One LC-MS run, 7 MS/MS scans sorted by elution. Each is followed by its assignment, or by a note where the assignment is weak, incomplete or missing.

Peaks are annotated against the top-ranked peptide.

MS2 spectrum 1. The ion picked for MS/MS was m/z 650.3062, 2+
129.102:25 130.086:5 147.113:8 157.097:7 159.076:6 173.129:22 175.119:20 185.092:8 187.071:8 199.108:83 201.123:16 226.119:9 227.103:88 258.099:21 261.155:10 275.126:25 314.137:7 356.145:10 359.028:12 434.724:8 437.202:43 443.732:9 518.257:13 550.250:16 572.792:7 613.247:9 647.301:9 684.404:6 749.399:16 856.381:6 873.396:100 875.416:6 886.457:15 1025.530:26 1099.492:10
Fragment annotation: [(147.113, "y1 +K"), (261.155, "y2 +N"), (518.257, "y5 +GAE"), (647.301, "y6 +E"), (873.396, "y8 +PE"), (437.202, "y8++"), (1099.492, "y10 +PE"), (550.250, "y10++"), (201.123, "b2 +LS"), (129.102, "y1-H2O"), (130.086, "y1-NH3"), (173.129, "a2"), (314.137, "internal SPE"), (356.145, "internal EPE"), (613.247, "internal PEEGAE")]
Potential peptides:
* LSPEPEEGAENK, firm
Bond coverage: 6 of 11
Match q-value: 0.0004
Source protein: Cadherin-16 (Cdh16, O88338)
Protein's organism: Mus musculus

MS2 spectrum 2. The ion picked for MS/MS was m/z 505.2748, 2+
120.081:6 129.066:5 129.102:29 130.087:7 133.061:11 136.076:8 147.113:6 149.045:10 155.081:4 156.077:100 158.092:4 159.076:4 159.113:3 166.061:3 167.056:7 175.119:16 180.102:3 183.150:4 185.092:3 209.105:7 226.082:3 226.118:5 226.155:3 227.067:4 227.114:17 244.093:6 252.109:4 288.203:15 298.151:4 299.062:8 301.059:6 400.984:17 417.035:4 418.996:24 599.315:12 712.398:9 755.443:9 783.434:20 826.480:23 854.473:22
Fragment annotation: [(156.077, "y1 +H"), (227.114, "y2 +A"), (298.151, "y3 +A"), (599.315, "b5"), (712.398, "b6 +L"), (783.434, "b7 +A"), (854.473, "b8 +A"), (209.105, "y2-H2O"), (755.443, "a7"), (826.480, "a8")]
Potential peptides:
* RLEAELAAH, firm
Bond coverage: 4 of 8
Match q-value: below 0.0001
Source protein: Spectrin alpha chain, non-erythrocytic 1 (Sptan1, P16546)
Protein's organism: Mus musculus

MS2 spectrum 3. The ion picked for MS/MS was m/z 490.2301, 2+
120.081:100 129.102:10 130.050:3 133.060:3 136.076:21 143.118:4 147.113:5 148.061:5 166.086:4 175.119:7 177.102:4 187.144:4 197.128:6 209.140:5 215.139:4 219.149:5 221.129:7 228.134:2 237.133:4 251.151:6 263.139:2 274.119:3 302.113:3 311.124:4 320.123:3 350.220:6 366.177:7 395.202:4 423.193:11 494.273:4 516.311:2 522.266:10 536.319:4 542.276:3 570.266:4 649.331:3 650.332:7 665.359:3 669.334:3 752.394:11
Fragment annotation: [(148.061, "y1 +E"), (311.124, "y2 +Y"), (320.123, "b3 +FGD"), (570.266, "b5 +IH"), (669.334, "b6 +V"), (130.050, "y1-H2O"), (302.113, "b3-H2O"), (177.102, "a2"), (209.140, "internal HV-CO"), (237.133, "internal HV"), (251.151, "internal IH"), (263.139, "internal VY"), (350.220, "internal IHV"), (366.177, "internal DIH"), (120.081, "imm. F"), (136.076, "imm. Y")]
Potential peptides:
* FGDIHVYE, tentative

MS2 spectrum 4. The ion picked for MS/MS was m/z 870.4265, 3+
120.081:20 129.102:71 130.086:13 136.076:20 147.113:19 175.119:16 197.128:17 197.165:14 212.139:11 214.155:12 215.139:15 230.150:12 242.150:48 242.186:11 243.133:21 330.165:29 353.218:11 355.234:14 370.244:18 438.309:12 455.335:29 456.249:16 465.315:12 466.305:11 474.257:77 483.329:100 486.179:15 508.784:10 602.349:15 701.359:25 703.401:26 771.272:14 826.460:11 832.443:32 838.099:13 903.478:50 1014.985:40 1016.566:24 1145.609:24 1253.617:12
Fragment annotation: [(147.113, "y1 +K"), (474.257, "y4 +PTE"), (602.349, "y5 +K"), (703.401, "y6 +T"), (832.443, "y7 +E"), (903.478, "y8 +A"), (1016.566, "y9 +L"), (508.784, "y9++"), (1145.609, "y10 +E"), (242.186, "b2 +KL"), (370.244, "b3 +Q"), (483.329, "b4 +I"), (129.102, "y1-H2O"), (130.086, "y1-NH3"), (456.249, "y4-H2O"), (1014.985, "y19-H3PO4++"), (353.218, "b3-NH3"), (465.315, "b4-H2O"), (466.305, "b4-NH3"), (1253.617, "b12-H3PO4"), (455.335, "a4"), (212.139, "internal TK-H2O"), (214.155, "internal LQ-CO"), (215.139, "internal EI-CO"), (230.150, "internal TK"), (242.150, "internal LQ"), (243.133, "internal EI"), (355.234, "internal LQI"), (486.179, "internal PGDTD")]
Potential peptides:
* KLQIPGDTDSS(+79.97)EIELAETKPTEK, tentative
* KLQIPGDTDS(+79.97)SEIELAETKPTEK, speculative
* KLQIPGDT(+79.97)DSSEIELAETKPTEK, speculative
Positional isomers that this scan does not fully resolve.
Source protein: Solute carrier organic anion transporter family member 1A6 (Slco1a6, Q99J94)
Protein's organism: Mus musculus

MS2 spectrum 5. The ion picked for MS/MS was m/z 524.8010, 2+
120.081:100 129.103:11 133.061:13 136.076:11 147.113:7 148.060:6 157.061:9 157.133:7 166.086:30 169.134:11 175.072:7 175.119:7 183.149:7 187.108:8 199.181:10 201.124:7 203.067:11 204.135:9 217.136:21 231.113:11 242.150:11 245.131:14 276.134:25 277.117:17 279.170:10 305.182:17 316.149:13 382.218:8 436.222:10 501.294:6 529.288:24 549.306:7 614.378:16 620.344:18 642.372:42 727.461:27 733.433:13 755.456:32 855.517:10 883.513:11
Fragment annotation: [(166.086, "y1 +F"), (436.222, "y3 +RN"), (549.306, "y4 +L"), (620.344, "y5 +A"), (883.513, "b8"), (157.133, "a2"), (855.517, "a8"), (120.081, "imm. F")]
Potential peptides:
* LALMALRNF, tentative

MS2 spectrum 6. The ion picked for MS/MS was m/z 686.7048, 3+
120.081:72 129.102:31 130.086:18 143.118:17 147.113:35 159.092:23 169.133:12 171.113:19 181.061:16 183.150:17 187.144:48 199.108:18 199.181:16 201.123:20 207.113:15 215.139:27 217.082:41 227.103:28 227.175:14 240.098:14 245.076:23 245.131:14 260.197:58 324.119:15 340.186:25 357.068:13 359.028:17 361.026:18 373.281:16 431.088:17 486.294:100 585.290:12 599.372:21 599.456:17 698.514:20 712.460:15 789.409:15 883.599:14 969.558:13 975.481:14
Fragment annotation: [(147.113, "y1 +K"), (260.197, "y2 +L"), (373.281, "y3 +L"), (187.144, "y3++"), (698.514, "y6 +VLL"), (883.599, "y8 +NA"), (245.076, "b2 +DE"), (129.102, "y1-H2O"), (130.086, "y1-NH3"), (324.119, "b3-H2O"), (217.082, "a2"), (585.290, "internal PTTGLD")]
Potential peptides:
* DEPTTGLDSSTANAVLLLLK, good
Bond coverage: 6 of 19
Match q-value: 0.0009
Source protein: Broad substrate specificity ATP-binding cassette transporter ABCG2 (Abcg2, Q7TMS5)
Protein's organism: Mus musculus

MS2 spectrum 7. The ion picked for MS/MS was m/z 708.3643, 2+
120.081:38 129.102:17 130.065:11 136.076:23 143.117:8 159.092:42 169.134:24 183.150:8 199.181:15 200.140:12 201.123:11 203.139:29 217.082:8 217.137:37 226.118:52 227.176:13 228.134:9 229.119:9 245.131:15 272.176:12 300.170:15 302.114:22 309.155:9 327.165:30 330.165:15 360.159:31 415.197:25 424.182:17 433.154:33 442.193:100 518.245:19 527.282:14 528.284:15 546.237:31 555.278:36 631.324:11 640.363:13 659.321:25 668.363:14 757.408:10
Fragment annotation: [(203.139, "y2 +LA"), (757.408, "y7"), (245.131, "b2 +IM"), (360.159, "b3 +D"), (546.237, "b4 +W"), (659.321, "b5 +L"), (217.137, "a2"), (518.245, "a4"), (631.324, "a5"), (309.155, "internal PQT-H2O"), (327.165, "internal PQT"), (330.165, "internal TDL"), (415.197, "internal DWL"), (433.154, "internal MDW"), (442.193, "internal PQTD"), (555.278, "internal PQTDL"), (668.363, "internal PQTDLL"), (159.092, "imm. W")]
Potential peptides:
* IMDWLPQTDLLA, fair

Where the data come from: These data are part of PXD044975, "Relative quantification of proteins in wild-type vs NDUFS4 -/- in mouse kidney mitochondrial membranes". This sample is of Mus musculus origin. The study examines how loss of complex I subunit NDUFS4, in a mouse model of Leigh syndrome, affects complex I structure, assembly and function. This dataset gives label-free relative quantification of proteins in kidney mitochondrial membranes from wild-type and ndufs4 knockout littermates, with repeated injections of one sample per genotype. Sample conditions: material: kidney mitochondrial membranes; genotype: wild type; health: healthy; time: age 4-5 weeks. The peptides come from proteins digested with trypsin. MS/MS on Q Exactive HF, fragmentation by HCD.